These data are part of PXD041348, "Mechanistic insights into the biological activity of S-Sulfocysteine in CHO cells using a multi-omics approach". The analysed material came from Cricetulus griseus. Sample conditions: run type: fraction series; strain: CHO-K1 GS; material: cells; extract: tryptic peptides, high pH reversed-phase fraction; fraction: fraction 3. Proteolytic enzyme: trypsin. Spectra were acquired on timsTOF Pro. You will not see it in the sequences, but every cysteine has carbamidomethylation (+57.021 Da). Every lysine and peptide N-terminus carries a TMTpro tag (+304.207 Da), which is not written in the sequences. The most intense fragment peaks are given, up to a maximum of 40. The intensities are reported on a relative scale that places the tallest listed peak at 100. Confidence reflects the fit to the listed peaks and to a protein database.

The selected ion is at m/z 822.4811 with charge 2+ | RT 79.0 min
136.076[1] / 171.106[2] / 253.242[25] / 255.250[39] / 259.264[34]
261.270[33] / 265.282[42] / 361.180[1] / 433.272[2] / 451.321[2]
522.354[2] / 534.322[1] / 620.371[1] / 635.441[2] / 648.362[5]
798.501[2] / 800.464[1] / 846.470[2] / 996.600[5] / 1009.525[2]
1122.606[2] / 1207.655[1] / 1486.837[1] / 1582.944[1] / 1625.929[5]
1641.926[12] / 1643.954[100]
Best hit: QTNPTYLAK, probability 0.90
Mods: only the fixed ones; Molecular formula: C62[13C]14H124N14[15N]4O21; Bond coverage: 7 of 8; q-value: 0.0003
Labelled peaks:
y(1): 451.321
y(2): 522.354
y(3): 635.441
y(4): 798.501
y(6): 996.600
b(1): 433.272
b(2): 534.322
b(3): 648.362
b(5): 846.470
b(6): 1009.525
b(7): 1122.606
a(3): 620.371
precursor: 1643.954
Imm-Y: 136.076